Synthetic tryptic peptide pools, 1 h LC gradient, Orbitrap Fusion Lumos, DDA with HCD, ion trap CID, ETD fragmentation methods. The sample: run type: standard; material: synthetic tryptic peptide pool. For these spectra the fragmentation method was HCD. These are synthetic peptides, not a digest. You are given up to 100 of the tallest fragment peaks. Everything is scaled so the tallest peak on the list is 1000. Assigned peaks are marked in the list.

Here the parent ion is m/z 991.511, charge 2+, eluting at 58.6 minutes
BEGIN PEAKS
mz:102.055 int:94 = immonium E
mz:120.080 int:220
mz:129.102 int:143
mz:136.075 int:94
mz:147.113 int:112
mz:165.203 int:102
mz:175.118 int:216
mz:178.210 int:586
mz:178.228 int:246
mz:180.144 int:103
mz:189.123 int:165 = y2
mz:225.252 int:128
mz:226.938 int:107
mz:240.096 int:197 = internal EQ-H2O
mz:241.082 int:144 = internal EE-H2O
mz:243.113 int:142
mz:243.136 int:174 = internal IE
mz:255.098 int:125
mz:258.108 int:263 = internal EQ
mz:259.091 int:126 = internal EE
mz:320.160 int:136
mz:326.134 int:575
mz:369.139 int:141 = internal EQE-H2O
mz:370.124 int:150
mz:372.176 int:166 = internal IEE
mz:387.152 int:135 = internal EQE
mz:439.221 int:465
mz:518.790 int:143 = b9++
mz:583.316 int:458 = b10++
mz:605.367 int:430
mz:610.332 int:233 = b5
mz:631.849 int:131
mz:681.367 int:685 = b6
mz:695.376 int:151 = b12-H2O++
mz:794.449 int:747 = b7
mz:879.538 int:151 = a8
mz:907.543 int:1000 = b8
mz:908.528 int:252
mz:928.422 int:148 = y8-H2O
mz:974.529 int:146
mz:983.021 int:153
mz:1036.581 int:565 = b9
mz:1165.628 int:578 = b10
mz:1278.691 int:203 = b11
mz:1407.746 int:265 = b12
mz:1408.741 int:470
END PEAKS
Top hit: QRDPLALIEELEQEEGL - secure, 99%
PTMs: none
Formula: C85H140N22O32
Calculated mass: 1981.0004 Da
Share of listed intensity explained: 57%
Bond coverage: 9 of 16
Neutral mass: 1981.007 Da
Termini: one end was not made by the enzyme